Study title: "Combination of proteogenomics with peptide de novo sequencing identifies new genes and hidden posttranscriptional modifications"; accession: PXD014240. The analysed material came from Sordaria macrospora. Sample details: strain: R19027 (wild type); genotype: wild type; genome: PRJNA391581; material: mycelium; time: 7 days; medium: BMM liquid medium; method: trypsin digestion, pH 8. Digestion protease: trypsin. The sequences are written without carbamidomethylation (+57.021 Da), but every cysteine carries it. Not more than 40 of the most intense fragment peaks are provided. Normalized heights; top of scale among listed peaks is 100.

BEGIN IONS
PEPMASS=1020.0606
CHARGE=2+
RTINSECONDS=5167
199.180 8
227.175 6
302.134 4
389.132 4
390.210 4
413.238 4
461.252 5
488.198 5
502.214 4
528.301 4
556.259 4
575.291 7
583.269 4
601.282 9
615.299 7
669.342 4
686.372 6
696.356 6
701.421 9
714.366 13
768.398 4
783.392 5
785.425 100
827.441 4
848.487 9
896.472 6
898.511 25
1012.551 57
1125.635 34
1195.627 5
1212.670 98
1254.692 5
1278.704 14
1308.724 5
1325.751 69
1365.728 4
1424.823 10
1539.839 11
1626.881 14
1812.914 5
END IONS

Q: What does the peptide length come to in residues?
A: 19 residues in total.

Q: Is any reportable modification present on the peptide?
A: No modifications to list.

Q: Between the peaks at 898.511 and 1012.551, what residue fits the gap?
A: A gap of 114.040 fits asparagine (N), residue mass 114.043.

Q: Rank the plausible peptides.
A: LLGESDVLSLNLPLNANTR, high, 99%

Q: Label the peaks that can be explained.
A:
- y3, 390.210
- y4, 461.252
- y5, 575.291
- y7, 785.425
- y8, 898.511
- y9, 1012.551
- y10, 1125.635
- y11, 1212.670
- y12, 1325.751
- y13, 1424.823
- y14, 1539.839
- y15, 1626.881
- b2, 227.175
- b4, 413.238
- b6, 615.299
- b7, 714.366
- b8, 827.441
- b12, 1254.692
- y7-NH3, 768.398
- y11-NH3, 1195.627
- y12-NH3, 1308.724
- b7-H2O, 696.356
- b9-H2O, 896.472
- a2, 199.180
- a7, 686.372
- internal-SDV, 302.134
- internal-GESD, 389.132